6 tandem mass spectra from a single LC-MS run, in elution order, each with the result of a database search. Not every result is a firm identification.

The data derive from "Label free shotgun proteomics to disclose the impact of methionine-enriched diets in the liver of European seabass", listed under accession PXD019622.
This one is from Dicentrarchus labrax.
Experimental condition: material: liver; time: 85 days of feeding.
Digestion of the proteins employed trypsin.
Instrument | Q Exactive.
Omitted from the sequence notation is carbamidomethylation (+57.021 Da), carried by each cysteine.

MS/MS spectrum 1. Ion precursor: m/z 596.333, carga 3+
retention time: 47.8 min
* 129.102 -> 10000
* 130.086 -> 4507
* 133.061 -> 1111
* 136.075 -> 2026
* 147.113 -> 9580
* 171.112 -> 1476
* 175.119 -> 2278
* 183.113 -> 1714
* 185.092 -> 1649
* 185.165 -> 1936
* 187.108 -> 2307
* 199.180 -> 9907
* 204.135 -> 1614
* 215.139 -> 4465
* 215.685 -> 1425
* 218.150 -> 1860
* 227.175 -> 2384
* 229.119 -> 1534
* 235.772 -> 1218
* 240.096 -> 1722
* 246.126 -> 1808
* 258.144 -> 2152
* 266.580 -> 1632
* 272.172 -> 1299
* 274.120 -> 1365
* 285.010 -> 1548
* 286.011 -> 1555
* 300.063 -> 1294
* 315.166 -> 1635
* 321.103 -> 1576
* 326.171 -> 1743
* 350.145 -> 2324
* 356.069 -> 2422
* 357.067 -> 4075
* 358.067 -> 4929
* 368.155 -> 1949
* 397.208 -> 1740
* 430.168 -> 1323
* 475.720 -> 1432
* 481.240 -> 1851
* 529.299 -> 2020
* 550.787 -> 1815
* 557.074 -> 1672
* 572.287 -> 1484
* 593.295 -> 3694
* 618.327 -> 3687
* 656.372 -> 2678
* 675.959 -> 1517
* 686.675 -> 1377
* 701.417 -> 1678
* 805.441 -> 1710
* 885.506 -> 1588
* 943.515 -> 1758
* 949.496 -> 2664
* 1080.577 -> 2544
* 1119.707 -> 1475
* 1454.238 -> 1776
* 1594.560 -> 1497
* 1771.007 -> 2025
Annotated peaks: none
Putative peptide: no confident match

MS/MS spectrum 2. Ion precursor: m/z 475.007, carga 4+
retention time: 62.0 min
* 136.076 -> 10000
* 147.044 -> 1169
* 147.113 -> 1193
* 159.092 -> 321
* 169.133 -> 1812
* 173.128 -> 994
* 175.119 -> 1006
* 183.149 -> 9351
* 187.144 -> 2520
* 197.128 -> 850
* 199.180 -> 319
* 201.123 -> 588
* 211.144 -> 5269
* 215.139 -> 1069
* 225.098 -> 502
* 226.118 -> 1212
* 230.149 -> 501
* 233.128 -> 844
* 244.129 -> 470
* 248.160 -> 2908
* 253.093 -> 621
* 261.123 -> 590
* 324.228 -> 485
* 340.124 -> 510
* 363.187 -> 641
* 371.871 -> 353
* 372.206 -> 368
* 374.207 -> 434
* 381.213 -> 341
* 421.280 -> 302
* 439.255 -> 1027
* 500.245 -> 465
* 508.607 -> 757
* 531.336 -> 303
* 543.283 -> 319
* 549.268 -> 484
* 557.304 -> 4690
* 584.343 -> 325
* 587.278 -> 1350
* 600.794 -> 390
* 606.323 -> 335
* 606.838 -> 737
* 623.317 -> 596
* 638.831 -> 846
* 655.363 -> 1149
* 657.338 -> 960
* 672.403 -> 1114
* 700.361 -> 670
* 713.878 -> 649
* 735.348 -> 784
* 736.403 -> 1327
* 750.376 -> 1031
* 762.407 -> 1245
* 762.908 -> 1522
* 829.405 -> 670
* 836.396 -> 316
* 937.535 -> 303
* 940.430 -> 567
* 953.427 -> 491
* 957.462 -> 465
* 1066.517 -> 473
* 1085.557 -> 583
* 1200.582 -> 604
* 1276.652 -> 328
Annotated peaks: none
Putative peptide: no peptide assigned

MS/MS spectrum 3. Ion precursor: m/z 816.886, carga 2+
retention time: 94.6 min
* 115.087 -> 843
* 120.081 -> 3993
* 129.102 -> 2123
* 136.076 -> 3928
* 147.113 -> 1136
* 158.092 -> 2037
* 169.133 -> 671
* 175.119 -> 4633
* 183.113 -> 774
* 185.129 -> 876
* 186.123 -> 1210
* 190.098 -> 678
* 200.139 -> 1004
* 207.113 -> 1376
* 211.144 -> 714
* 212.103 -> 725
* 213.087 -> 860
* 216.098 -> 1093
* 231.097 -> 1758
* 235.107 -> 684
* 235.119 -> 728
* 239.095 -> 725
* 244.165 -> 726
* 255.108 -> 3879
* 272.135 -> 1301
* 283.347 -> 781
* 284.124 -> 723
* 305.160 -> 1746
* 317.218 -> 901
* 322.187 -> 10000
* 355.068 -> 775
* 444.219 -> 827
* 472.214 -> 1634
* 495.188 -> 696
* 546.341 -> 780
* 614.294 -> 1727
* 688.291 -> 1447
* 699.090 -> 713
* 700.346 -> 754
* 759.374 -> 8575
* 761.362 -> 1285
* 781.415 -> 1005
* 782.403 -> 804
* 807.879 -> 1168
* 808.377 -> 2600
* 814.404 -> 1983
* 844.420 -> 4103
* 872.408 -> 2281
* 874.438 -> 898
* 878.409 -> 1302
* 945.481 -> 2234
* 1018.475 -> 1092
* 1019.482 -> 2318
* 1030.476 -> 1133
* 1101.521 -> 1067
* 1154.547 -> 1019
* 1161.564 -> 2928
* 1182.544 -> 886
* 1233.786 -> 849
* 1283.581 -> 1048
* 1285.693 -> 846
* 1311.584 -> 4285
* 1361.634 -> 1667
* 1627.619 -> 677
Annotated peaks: none
Putative peptide: unassigned

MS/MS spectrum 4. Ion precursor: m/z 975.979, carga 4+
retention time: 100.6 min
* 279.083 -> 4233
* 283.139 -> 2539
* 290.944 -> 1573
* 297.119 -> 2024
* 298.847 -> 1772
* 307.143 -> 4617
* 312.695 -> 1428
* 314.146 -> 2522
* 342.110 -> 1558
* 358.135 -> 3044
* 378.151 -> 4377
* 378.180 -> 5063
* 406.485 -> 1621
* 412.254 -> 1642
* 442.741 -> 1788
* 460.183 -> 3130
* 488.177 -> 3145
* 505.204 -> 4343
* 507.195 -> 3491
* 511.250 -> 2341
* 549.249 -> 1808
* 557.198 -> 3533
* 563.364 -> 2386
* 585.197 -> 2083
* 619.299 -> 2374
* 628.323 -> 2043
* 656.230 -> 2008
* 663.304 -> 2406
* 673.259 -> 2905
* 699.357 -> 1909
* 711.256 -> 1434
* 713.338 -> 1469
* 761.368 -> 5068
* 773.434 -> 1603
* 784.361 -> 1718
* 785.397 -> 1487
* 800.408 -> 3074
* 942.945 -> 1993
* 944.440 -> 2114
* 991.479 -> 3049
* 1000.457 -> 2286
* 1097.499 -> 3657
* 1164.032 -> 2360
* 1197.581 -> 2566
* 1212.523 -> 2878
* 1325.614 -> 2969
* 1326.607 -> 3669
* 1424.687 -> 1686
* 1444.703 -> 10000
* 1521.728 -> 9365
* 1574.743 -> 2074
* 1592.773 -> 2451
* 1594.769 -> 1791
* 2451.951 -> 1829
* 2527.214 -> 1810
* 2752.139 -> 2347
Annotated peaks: none
Putative peptide: no reliable match

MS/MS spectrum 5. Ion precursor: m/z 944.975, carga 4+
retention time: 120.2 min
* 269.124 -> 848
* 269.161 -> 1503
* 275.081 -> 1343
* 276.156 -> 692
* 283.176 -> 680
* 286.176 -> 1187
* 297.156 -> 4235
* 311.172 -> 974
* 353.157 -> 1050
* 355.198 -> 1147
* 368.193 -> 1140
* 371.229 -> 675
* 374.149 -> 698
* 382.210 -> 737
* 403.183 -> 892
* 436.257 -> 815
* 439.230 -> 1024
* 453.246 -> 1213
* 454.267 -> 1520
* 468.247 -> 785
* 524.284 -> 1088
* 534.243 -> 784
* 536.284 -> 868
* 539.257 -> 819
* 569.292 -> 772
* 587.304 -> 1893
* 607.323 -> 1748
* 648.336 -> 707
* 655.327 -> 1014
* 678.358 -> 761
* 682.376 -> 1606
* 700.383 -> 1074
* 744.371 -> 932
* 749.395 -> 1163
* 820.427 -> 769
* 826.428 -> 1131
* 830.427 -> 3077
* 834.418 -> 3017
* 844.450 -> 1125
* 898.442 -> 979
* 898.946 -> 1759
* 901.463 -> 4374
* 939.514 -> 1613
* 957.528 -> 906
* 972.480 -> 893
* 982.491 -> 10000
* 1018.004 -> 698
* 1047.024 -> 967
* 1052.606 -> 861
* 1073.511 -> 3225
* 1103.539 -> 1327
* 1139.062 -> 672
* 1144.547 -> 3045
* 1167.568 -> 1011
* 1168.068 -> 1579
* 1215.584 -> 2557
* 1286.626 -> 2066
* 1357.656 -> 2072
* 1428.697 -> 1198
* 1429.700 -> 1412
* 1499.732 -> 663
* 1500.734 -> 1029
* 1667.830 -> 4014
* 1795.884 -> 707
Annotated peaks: none
Putative peptide: no reliable match

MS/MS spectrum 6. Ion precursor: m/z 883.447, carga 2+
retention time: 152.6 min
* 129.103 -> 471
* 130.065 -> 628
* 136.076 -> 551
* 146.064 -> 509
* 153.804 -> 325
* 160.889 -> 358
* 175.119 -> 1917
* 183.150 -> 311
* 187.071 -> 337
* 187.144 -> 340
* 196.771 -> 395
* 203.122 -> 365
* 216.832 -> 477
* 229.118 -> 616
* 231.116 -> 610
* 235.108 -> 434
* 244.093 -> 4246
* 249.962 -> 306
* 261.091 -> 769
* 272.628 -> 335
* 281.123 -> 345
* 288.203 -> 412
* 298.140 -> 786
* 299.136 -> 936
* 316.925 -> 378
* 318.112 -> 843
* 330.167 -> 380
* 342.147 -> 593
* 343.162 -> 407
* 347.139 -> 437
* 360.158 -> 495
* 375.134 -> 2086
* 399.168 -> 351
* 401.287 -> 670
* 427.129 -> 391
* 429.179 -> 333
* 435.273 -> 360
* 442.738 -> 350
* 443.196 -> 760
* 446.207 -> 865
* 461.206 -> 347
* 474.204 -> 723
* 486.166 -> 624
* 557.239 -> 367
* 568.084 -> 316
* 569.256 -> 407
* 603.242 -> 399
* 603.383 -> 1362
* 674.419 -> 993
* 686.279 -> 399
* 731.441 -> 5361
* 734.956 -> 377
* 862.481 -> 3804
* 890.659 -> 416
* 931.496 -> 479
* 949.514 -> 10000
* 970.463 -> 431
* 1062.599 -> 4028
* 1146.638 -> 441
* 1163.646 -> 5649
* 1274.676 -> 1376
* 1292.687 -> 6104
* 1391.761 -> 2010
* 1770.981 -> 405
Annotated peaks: none
Putative peptide: none found